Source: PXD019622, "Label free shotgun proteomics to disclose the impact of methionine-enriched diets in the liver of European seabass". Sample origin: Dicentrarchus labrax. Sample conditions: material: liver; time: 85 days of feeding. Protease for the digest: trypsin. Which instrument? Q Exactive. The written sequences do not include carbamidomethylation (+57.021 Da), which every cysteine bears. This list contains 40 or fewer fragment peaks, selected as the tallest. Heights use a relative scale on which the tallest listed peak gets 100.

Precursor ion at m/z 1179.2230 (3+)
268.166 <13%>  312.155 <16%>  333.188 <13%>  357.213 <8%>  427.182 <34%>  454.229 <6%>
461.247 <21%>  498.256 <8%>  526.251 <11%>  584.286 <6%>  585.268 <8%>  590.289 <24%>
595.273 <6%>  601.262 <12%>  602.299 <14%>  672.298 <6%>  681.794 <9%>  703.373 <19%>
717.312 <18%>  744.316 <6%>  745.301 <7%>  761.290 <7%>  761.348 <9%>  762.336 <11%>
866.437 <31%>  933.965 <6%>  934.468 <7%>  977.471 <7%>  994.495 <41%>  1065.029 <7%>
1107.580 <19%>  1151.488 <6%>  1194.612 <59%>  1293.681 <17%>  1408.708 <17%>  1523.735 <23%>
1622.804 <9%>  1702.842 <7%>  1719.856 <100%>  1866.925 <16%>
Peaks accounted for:
333.188: y3 +TGR
461.247: y4 +Q
590.289: y5 +E
703.373: y6 +L
866.437: y7 +Y
994.495: y8 +Q
1107.580: y9 +I
1194.612: y10 +S
1293.681: y11 +V
1408.708: y12 +D
1523.735: y13 +D
1622.804: y14 +V
1719.856: y15 +P
1866.925: y16 +F
933.965: y16++
357.213: b4
602.299: b6 +NM
1151.488: b10
977.471: y8-NH3
1702.842: y15-NH3
268.166: b3-H2O
454.229: b5-NH3
584.286: b6-H2O
585.268: b6-NH3
744.316: b7-H2O
745.301: b7-NH3
312.155: PVD internal
427.182: PVDD internal
526.251: PVDDV internal
934.468: y16++ isotope
What it could be:
1) ATIANMCPEYGATAAFFPVDDVSIQYLEQTGR [very strong]
Mass error: +1.0 ppm
Matched intensity: 86%
Bonds covered: 17 of 31
Taxon: Dicentrarchus labrax
Order taken from the database: A1-A4, N5-M6, C7-Y10, G11-F16, T30-R32